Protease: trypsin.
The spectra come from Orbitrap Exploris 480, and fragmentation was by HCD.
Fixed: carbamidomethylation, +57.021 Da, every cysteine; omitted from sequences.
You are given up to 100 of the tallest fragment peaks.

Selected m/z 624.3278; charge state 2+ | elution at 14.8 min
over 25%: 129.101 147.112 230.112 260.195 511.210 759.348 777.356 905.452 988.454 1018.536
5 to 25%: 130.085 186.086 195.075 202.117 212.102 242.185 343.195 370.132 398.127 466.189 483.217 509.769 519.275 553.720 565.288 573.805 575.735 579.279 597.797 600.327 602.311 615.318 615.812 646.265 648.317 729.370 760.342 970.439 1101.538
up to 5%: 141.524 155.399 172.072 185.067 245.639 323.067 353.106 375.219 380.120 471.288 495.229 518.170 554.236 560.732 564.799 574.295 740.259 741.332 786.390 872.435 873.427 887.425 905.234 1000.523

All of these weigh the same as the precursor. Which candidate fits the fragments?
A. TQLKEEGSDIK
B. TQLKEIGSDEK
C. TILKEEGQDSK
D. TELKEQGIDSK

A

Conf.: confident, 99%
Fragment ions: y1 147.11, y2 260.20, y3 375.22, y5 519.28, y6 648.32, y7 777.36, y8 905.45, y9 1018.54, y9++ 509.77, y10++ 573.81, b2 230.11, b3 343.20, b4 471.29, b5 600.33, b6 729.37, b7 786.39, b8 873.43, b9 988.45, b10 1101.54, y1-H2O 129.10, y1-NH3 130.09, y2-H2O 242.19, y7-H2O 759.35, y7-NH3 760.34, y9-H2O 1000.52, y10-H2O++ 564.80, y10-NH3++ 565.29, b2-H2O 212.10, b9-H2O 970.44, a2 202.12, prec-H2O++ 615.32, prec-NH3++ 615.81